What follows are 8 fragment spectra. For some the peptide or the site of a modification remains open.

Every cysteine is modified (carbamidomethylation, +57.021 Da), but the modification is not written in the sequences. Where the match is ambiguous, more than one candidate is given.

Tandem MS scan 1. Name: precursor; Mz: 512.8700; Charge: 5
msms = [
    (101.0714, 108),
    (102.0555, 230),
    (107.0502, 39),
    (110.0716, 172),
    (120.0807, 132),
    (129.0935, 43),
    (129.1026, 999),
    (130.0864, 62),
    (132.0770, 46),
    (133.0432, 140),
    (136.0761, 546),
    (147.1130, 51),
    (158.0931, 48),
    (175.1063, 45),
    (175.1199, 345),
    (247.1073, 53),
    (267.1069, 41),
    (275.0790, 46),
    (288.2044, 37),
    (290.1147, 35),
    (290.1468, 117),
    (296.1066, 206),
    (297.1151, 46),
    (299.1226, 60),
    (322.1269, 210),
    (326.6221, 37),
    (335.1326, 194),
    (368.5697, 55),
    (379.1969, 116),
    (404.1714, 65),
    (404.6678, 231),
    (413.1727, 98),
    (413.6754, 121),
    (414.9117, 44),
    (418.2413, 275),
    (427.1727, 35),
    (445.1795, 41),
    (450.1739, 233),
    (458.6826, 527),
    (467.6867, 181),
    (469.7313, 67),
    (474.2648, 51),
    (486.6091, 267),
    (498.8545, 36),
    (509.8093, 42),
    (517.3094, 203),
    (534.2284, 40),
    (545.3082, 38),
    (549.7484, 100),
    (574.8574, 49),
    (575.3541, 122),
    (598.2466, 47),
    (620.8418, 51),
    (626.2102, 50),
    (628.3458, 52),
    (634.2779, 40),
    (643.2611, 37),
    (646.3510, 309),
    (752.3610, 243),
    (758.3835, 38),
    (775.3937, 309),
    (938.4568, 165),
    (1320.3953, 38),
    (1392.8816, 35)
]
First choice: KKLTGIKHELQAN[Deamidated]CYEEVKDR (tentative); or KKLTGIKHELQ[Deamidated]ANCYEEVKDR (doubtful)
Too few site-determining ions to place the modification firmly.
Protein's organism: Homo sapiens | Measured neutral mass: 2559.314 Da
Marked peaks, assuming the first:
imm(Q) 101.07
imm(E) 102.06
imm(H) 110.07
b2++ 129.10
imm(C(cam)) 133.04
imm(Y) 136.08
y1-NH3+ 158.09
y1+ 175.12
internal HE 267.11
y2+ 290.15
y6-H2O++ 379.20
y3+ 418.24
y7++ 469.73
b9-NH3++ 509.81
y4+ 517.31
y8++ 549.75
b10++ 574.86
y5-H2O+ 628.35
y5+ 646.35
y6+ 775.39
y7+ 938.46

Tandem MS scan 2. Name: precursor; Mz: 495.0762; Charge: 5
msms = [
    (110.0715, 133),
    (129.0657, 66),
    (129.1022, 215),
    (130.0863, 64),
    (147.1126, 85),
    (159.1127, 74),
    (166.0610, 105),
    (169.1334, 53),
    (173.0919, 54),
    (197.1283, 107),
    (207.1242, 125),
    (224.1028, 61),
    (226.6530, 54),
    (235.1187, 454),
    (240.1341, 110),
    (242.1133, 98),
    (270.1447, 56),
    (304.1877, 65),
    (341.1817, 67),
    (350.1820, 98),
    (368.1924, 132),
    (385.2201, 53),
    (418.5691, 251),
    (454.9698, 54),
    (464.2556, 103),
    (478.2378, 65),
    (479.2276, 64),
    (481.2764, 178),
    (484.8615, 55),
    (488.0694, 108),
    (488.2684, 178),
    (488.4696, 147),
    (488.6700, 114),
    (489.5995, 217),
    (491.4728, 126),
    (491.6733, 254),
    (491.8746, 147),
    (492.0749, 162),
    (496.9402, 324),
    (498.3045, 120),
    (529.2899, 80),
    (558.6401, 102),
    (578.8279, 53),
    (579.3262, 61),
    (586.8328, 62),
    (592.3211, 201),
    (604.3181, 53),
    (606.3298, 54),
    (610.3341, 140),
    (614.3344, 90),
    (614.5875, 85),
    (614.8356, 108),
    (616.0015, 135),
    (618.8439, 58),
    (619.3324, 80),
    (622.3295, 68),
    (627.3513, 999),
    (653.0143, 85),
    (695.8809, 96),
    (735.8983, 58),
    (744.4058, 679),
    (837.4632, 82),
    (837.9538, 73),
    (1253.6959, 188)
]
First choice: QKQLQATSVPHPVSRPLNNTQK (confident)
Calculated mass: 2470.3405 Da | Precursor mass error: +1.7 ppm | Intensity explained: 66% | Protein's organism: Homo sapiens | Measured neutral mass: 2470.345 Da
Marked peaks:
imm(H) 110.07
y1-H2O+ 129.10
y1-NH3+ 130.09
y1+ 147.11
internal VP-CO 169.13
internal AT 173.09
internal VP 197.13
internal PH-CO 207.12
internal PH 235.12
b2-NH3+ 240.13
b3-NH3+ 368.19
b3+ 385.22
y11+++ 418.57
y12+++ 464.26
b4-NH3+ 481.28
precursor-H2O^5 491.47
precursor-NH3^5 491.67
precursor-NH3^5 iso1 491.87
precursor-NH3^5 iso2 492.07
b4+ 498.30
y9++ 529.29
y15+++ 558.64
y10++ 578.83
y10++ iso1 579.33
y16+++ 592.32
y17+++ 616.00
y11-NH3++ 618.84
y11++ 627.35
y12++ 695.88
y13-NH3++ 735.90
y13++ 744.41
y15++ 837.46
y11+ 1253.70

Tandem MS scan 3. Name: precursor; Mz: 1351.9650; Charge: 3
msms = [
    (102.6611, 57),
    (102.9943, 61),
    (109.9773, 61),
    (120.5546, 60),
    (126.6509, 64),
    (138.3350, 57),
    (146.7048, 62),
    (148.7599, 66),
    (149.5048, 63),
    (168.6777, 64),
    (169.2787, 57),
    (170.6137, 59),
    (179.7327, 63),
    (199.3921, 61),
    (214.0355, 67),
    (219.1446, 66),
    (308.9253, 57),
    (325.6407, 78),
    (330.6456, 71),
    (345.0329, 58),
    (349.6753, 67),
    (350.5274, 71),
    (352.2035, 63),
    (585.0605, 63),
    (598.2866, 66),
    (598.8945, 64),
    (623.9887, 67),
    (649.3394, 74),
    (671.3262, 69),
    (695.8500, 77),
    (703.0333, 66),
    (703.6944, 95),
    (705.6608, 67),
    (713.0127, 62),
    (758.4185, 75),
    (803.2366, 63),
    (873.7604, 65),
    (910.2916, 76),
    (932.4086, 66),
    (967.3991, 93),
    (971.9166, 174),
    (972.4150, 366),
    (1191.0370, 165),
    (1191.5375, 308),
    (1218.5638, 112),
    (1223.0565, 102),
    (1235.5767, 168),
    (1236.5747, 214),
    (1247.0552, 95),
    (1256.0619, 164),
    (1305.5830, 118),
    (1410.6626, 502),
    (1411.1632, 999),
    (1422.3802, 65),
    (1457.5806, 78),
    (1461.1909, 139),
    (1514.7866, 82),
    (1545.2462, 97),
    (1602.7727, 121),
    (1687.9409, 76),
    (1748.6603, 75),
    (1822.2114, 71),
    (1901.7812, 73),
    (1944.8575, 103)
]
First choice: YASICQQNGLVPIVEPEVIPDGDHDLEHCQ[Deamidated]YVTEK (tentative)
Measured neutral mass: 4052.873 Da
Marked peaks:
y16++ 972.42
y20++ 1191.54
y21-H2O++ 1247.06
y21++ 1256.06
y22++ 1305.58
y24++ 1410.66
y24++ iso1 1411.16
y27++ 1545.25

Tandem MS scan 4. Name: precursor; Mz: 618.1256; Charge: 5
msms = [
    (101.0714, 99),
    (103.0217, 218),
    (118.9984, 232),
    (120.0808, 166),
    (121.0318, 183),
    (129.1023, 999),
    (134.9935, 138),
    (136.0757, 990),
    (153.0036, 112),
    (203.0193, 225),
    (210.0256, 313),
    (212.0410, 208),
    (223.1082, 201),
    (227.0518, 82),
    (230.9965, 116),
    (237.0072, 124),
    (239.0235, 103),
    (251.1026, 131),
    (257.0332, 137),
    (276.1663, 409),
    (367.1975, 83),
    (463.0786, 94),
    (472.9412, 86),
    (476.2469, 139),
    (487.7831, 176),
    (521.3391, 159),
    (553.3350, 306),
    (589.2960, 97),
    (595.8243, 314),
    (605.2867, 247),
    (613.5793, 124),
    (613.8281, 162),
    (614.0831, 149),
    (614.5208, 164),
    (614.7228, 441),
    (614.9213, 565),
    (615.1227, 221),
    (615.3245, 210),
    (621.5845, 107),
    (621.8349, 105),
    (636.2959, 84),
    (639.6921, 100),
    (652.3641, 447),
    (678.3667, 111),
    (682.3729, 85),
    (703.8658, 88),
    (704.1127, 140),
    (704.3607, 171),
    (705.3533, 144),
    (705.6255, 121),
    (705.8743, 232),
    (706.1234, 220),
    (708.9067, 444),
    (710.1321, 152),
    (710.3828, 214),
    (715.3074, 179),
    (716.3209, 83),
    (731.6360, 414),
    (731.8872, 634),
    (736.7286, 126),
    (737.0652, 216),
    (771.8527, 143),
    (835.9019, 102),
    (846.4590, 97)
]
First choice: YSQKEDKYEEEIKILTDKLKEAETR (confident)
Calculated mass: 3085.5819 Da | Precursor mass error: +3.1 ppm | Intensity explained: 48% | Protein's organism: Homo sapiens | Measured neutral mass: 3085.592 Da
Marked peaks:
imm(Q) 101.07
imm(Y) 136.08
a2+ 223.11
b2+ 251.10
y2+ 276.17
y6++ 367.20
y12+++ 472.94
y4+ 476.25
y8++ 487.78
y14+++ 553.34
y10++ 595.82
y5+ 605.29
precursor-H2O^5 614.52
precursor-NH3^5 614.72
precursor-NH3^5 iso1 614.92
precursor-NH3^5 iso2 615.12
precursor-NH3^5 iso3 615.32
b5+ 636.30
y11++ 652.36
y17+++ 682.37
y12++ 708.91
b11++ 715.31
y18+++ 736.73
y18+++ iso1 737.07
b12++ 771.85
b13++ 835.90
y7+ 846.46

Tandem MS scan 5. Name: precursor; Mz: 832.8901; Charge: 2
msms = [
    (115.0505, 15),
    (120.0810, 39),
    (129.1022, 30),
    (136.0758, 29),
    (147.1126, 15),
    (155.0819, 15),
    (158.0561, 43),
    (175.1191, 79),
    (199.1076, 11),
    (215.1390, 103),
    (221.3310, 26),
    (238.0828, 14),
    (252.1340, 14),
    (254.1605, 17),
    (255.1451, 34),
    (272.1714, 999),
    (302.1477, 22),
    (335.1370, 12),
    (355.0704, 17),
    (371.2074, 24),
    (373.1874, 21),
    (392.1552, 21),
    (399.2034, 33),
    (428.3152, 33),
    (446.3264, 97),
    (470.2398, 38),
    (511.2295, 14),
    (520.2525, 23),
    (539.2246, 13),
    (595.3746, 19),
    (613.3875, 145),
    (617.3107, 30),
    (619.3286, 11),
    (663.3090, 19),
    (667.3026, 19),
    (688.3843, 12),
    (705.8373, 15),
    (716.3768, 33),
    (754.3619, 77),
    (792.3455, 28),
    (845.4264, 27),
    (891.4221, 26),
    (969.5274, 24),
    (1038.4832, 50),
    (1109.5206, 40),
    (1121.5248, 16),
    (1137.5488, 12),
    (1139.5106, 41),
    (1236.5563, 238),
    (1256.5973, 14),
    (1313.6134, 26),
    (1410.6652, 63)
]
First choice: [Carbamyl]-NPPGFAFVEFEDPR (confident)
Calculated mass: 1663.7631 Da | Precursor mass error: +1.5 ppm | Intensity explained: 65% | Measured neutral mass: 1663.766 Da
Marked peaks:
imm(F) 120.08
internal PG 155.08
b1+ 158.06
y1+ 175.12
b2-NH3+ 238.08
internal PPG 252.13
y2-H2O+ 254.16
y2-NH3+ 255.15
y2+ 272.17
internal PGF 302.15
b3-NH3+ 335.14
internal PGFA 373.19
b4-NH3+ 392.16
internal PPGF 399.20
internal PPGFA 470.24
y8-NH3++ 511.23
internal PGFAF 520.25
b5-NH3+ 539.22
internal PPGFAF 617.31
y5+ 663.31
y12++ 705.84
y13++ 754.36
y6+ 792.35
y7+ 891.42
y8+ 1038.48
y9+ 1109.52
y10+ 1256.60
y11+ 1313.61
y12+ 1410.67

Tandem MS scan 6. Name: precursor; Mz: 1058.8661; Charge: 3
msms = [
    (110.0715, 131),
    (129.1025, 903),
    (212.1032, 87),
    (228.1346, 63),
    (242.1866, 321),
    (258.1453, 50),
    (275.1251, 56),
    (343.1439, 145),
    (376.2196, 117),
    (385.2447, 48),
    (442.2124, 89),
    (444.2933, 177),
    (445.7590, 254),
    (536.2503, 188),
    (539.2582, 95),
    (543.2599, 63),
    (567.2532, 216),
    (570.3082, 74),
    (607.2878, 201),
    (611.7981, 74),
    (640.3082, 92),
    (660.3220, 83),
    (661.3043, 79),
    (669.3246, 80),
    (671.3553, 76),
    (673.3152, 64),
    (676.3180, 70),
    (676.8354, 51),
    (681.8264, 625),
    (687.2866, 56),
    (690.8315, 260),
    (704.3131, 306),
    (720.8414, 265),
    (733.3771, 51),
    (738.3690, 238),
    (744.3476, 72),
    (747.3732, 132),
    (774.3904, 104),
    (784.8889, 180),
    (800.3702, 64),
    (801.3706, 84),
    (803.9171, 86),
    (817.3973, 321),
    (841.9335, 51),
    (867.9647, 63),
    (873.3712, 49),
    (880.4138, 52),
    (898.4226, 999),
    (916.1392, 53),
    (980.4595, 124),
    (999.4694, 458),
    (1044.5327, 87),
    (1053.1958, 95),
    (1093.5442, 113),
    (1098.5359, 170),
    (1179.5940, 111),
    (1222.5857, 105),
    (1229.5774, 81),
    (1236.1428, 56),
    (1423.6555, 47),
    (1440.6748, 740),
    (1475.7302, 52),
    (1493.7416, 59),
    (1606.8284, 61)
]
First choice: [Carbamyl]-ALSDHHIYLEGTLLKPNMVTPGHACTQK (confident)
Calculated mass: 3173.5750 Da | Precursor mass error: +0.5 ppm | Intensity explained: 86% | Protein's organism: Homo sapiens | Measured neutral mass: 3173.576 Da
Marked peaks:
imm(H) 110.07
y1-H2O+ 129.10
internal PN 212.10
b2+ 228.13
internal LK 242.19
y2-NH3+ 258.15
b5-H2O++ 275.13
internal PNM 343.14
y3+ 376.22
internal GTLL 385.24
internal PNMV 442.21
y4+ 536.25
a5+ 539.26
internal PNMVT 543.26
b5+ 567.25
y5+ 607.29
b10++ 611.80
b11++ 640.31
a6+ 676.32
b12-H2O++ 681.83
b12++ 690.83
b6+ 704.31
y13++ 720.84
b13-H2O++ 738.37
y6+ 744.35
b13++ 747.37
y14++ 784.89
y7+ 801.37
b14++ 803.92
b7+ 817.40
b15++ 867.96
y8-H2O+ 880.41
y8+ 898.42
b8+ 980.46
y9+ 999.47
precursor-NH3+++ 1053.20
b9+ 1093.54
y10+ 1098.54
y21++ 1179.59
b10+ 1222.59
y11+ 1229.58
y22++ 1236.14
y13-NH3+ 1423.66
y13+ 1440.67
b13-H2O+ 1475.73
b13+ 1493.74
b14+ 1606.83

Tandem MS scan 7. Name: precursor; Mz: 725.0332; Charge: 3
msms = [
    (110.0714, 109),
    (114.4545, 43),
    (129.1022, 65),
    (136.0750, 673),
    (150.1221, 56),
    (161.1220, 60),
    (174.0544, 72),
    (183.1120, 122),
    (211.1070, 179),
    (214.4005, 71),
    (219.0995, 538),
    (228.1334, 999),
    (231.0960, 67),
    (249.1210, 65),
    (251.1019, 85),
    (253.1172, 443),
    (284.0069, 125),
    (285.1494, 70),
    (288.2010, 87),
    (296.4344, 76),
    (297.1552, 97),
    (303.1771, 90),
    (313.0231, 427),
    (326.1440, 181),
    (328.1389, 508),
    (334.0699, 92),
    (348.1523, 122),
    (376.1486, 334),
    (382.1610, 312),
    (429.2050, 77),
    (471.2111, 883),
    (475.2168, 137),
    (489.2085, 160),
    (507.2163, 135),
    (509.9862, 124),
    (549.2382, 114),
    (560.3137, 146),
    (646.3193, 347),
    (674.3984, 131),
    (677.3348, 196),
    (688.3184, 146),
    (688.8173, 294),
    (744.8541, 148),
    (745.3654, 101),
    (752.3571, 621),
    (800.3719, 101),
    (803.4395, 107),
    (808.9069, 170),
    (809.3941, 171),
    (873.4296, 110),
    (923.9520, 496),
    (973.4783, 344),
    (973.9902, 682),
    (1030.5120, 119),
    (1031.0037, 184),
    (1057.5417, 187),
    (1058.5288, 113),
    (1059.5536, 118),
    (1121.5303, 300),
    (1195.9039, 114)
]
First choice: INVTEIPDTLREDQMRDK (fairly confident)
Calculated mass: 2172.0845 Da | Precursor mass error: -3.1 ppm | Intensity explained: 28% | Protein's organism: Homo sapiens | Measured neutral mass: 2172.078 Da
Marked peaks:
y1-H2O+ 129.10
b2-NH3+ 211.11
b2+ 228.13
y10++ 646.32
y5+ 677.33
y12++ 752.36
y13++ 808.91
y14++ 873.43
y15++ 923.95
y16++ 973.48
y17++ 1030.51

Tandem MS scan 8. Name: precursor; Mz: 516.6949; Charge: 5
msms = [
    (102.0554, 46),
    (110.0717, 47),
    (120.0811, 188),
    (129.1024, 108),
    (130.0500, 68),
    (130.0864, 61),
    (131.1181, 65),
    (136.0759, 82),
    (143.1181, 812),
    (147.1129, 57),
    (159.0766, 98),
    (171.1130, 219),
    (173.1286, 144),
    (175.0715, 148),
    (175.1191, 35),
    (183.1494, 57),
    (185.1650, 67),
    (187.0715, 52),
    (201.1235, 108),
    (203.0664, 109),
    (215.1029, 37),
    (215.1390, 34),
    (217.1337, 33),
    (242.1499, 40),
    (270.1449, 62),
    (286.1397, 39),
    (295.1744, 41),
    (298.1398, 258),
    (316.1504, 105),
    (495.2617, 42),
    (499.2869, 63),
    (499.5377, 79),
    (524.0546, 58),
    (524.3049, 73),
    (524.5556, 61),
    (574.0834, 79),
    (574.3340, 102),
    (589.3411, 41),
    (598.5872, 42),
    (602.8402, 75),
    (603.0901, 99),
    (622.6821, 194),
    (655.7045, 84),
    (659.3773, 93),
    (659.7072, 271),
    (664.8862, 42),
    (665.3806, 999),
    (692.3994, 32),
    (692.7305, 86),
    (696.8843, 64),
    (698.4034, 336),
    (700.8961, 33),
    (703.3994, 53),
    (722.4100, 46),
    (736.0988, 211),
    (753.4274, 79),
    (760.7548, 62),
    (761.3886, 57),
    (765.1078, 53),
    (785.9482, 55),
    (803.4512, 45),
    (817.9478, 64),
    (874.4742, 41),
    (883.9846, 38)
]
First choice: AVDSLVPIGRGQRELIIGDRQTGK with an M+1 precursor (fairly confident)
Calculated mass: 2577.4351 Da | Intensity explained: 61% | Protein's organism: Homo sapiens | Measured neutral mass: 2578.438 Da (M+1 peak)
Marked peaks:
imm(E) 102.06
y1-H2O+ 129.10
y1-NH3+ 130.09
a2+ 143.12
y1+ 147.11
internal TG 159.08
b2+ 171.11
internal SL-CO 173.13
internal DS-CO 175.07
internal SL 201.12
internal DS 203.07
internal VD 215.10
b3+ 286.14
y5++ 295.17
internal DSL-H2O 298.14
internal DSL 316.15
b11-H2O++ 524.30
y5+ 589.34
y18+++ 665.38
y19+++ 698.40
y20+++ 736.10
y7+ 761.39
y21+++ 765.11
y22+++ 803.45
y8+ 874.47
y16-NH3++ 883.98

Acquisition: This sample is of Homo sapiens origin. The digesting enzyme was trypsin. The data were collected using HCD fragmentation.